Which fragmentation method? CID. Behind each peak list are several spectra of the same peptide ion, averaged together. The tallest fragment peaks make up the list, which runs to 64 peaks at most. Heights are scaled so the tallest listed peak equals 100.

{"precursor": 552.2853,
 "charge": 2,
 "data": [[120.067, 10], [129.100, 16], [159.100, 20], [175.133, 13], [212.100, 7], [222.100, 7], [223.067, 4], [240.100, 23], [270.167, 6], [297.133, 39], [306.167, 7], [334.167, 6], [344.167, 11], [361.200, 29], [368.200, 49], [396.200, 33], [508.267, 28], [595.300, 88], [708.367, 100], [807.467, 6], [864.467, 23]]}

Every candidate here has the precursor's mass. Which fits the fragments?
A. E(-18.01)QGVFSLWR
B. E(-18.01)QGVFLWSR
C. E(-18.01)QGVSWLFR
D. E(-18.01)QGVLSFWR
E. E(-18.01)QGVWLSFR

D. Matches among the b and y ions: 6 for A, 5 for B, 5 for C, 8 for D and 5 for E.

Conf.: very high
Peak assignments:
mz,ion
212.100,a2
223.067,b2-NH3
240.100,b2
344.167,y2-NH3
361.200,y2
368.200,a4
396.200,b4
508.267,y3
595.300,y4
708.367,y5
807.467,y6
864.467,y7